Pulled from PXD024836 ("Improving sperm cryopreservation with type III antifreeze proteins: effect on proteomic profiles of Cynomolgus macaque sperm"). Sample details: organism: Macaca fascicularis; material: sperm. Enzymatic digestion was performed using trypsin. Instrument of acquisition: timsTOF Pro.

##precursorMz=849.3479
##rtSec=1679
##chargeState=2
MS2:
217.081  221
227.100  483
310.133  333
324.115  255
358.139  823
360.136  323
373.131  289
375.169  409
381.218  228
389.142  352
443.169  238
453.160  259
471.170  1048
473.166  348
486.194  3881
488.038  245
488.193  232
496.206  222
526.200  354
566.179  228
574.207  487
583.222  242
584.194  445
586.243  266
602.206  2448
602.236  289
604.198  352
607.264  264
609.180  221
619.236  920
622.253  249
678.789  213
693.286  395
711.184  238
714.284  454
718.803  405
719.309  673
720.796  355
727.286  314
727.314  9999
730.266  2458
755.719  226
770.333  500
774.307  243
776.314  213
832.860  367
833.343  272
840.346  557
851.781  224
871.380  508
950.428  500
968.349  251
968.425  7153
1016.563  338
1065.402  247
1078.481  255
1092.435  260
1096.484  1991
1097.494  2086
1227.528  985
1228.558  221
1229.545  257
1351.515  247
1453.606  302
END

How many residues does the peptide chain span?
14 residues in total.

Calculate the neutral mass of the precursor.
Neutral mass: 1696.681 Da; formula: (m/z − 1.00728) × 2.

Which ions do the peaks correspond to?
y5+: 607.264
y6+ +Y: 770.333
y7+ +T: 871.380
y8+ +P: 968.425
y9+ +Q: 1096.484
y10+ +M: 1227.528
y11++ +E: 678.789
y12+ +P: 1453.606
y12++: 727.314
b4+: 471.170
b5+ +M: 602.206
b6+ +Q: 730.266
b11+: 1351.515
y8-H2O+: 950.428
y9-H2O+: 1078.481
y12-NH3++: 718.803
b3-H2O+: 324.115
b4-H2O+: 453.160
b5-H2O+: 584.194
a2+: 217.081
parent-H2O++: 840.346
int EP: 227.100
int PEM: 358.139
int PEMQ: 486.194
int PTYEM: 622.253
int PTYEMA: 693.286
y12-NH3++ M+1: 719.309
y9+ M+1: 1097.494

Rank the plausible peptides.
1) DEPEMQPTYEMAEK [almost certain]

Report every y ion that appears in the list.
y5, y6, y7, y8, y9, y10, y11 and y12.

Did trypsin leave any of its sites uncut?
None present.

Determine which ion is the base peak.
For m/z 727.314, the assignment is y12++: the last 12 residues (PEMQPTYEMAEK), charge 2+.